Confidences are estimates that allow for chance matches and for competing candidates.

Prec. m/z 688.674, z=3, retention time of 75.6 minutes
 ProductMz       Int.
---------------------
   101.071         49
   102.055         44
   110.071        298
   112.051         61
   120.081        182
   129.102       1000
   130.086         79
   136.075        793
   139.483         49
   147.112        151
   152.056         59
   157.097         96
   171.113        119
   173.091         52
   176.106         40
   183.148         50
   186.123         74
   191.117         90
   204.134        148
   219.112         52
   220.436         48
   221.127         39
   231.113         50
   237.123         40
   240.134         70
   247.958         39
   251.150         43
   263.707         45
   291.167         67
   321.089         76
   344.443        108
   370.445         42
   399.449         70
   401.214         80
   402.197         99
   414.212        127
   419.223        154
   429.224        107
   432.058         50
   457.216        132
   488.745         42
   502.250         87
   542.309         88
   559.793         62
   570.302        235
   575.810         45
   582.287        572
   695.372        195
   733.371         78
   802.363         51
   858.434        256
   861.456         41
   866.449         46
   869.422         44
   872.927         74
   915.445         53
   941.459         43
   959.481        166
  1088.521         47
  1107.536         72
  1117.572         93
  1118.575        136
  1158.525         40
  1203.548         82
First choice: GVYHLYKDETYLYQSGK [very high, 99%]
Modified residues: none; Elemental formula: C96H138N22O29; Calculated monoisotopic mass: 2063.0000 Da; Explained intensity: 72%; Bonds covered: 15 of 16; Source protein: Peptide chain release factor 3 (prfC, P0A7I6); Order taken from the database: G1-V2
Identified fragments:
129.102	a2
136.075	immonium Y
582.287	y5
110.071	immonium H
858.434	y7
570.302	b5
695.372	y6
959.481	y8
419.223	y4
147.112	y1
204.134	y2
457.216	b4
414.212	internal YHL
429.224	a4
402.197	y4-NH3
157.097	b2
542.309	a5
1203.548	y10
401.214	y4-H2O
130.086	y1-NH3
733.371	b6
872.927	y14(2+)
186.123	y2-H2O
291.167	y3
101.071	immonium Q
1088.521	y9
102.055	immonium E
941.459	y8-H2O
251.150	internal HL
488.745	b8(2+)
861.456	b7

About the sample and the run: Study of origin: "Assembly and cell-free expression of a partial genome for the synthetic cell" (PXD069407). Conditions of this sample: material: cell-free expression reaction (PURE system); time: 16 h at 37 °C; extract: tryptic digest. Proteins were subjected to digestion with trypsin. Instrument used: Q Exactive.